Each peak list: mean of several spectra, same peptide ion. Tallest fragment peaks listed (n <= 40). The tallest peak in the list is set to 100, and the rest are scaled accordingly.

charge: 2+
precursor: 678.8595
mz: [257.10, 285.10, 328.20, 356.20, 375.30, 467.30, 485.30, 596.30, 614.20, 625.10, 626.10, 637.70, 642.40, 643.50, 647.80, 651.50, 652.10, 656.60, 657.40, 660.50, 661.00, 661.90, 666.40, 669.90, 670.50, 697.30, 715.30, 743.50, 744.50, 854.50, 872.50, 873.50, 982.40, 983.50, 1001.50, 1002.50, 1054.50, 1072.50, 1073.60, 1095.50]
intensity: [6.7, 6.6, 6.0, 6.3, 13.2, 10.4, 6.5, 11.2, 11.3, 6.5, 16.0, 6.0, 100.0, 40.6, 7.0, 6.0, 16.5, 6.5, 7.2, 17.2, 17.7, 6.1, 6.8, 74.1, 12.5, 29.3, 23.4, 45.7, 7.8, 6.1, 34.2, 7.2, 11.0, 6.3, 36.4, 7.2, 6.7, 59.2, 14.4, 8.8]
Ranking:
1) GAGVAEETPGLLSR, near certain, 99%
Modifications: none | Chemical formula: C57H97N17O21 | Bonds covered: 7 of 13 | Species: Schizosaccharomyces pombe | Order not fixed by the main ion series: G1-V4, P9-L11, S13-R14
Identified fragments: a4 at 257.10, b4 at 285.10, a5 at 328.20, b5 at 356.20, y3 at 375.30, b6-H2O at 467.30, b6 at 485.30, b7-H2O at 596.30, b7 at 614.20, y6 at 642.40, y6 13C at 643.50, p-H2O++ at 669.90, b8-H2O at 697.30, b8 at 715.30, y7 at 743.50, y7 13C at 744.50, y8-H2O at 854.50, y8 at 872.50, y8 13C at 873.50, b11 at 982.40, y9 at 1001.50, y9 13C at 1002.50, y10-H2O at 1054.50, y10 at 1072.50, y10 13C at 1073.60, b12 at 1095.50

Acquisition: Species: Schizosaccharomyces pombe. Fragmented using CID. Fragment tolerance: 0.5 m/z.